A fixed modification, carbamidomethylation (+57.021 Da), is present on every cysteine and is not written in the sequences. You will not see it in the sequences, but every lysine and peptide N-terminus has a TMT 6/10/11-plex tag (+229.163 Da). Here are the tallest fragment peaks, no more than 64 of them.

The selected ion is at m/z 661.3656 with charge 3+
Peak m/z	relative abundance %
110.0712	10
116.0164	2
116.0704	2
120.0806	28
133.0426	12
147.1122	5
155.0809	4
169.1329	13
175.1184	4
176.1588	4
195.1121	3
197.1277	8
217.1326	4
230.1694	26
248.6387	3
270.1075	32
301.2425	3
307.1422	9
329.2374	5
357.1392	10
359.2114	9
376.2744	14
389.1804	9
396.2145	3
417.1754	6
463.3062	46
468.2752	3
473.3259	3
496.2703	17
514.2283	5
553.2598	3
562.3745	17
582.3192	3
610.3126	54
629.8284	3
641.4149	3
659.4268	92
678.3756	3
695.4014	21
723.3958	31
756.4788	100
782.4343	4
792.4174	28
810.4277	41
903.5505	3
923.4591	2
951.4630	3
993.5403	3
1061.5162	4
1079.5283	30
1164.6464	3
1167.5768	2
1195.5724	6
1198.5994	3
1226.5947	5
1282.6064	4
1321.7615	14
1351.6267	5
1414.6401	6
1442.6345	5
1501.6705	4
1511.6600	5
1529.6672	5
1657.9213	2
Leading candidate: EHNISPGDFPPVSK, probability 0.99
Calculated mass: 1981.0675 Da
Bonds covered: 11 of 13
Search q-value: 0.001
Source protein: Uncharacterized protein (NEMVEDRAFT_v1g158412, A7RGP8)
Location: 345-358
Taxon: Nematostella vectensis
Neutral mass: 1981.075 Da
Order not shown by the fragments: P6-D8
Fragment assignments: 110.0712 -> imm(H) | 120.0806 -> imm(F) | 155.0809 -> int(PG) | 169.1329 -> int(PV-CO) | 195.1121 -> int(PP) | 197.1277 -> int(PV) | 230.1694 -> whole tag | 248.6387 -> b(2)^2 | 270.1075 -> int(PGD) | 357.1392 -> int(SPGD) | 359.2114 -> b(1) | 376.2744 -> y(1) | 417.1754 -> int(PGDF) | 463.3062 -> y(2) | 468.2752 -> a(2) | 496.2703 -> b(2) | 514.2283 -> int(PGDFP) | 562.3745 -> y(3) | 582.3192 -> a(3) | 610.3126 -> b(3) | 641.4149 -> y(4)-H2O | 659.4268 -> y(4) | 678.3756 -> y(11)-NH3^2 | 695.4014 -> a(4) | 723.3958 -> b(4) | 756.4788 -> y(5) | 782.4343 -> a(5) | 792.4174 -> b(5)-H2O | 810.4277 -> b(5) | 903.5505 -> y(6) | 1061.5162 -> b(8)-H2O | 1079.5283 -> b(8) | 1198.5994 -> a(9) | 1226.5947 -> b(9)

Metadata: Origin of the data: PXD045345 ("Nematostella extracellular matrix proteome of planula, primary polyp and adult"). The sample was sourced from Nematostella vectensis. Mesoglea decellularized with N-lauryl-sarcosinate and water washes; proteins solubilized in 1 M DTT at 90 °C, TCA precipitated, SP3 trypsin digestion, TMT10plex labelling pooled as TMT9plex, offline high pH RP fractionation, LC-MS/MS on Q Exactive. Conditions of this sample: material: decellularized mesoglea (extracellular matrix). Digestion protease: trypsin. Acquisition instrument: Q Exactive.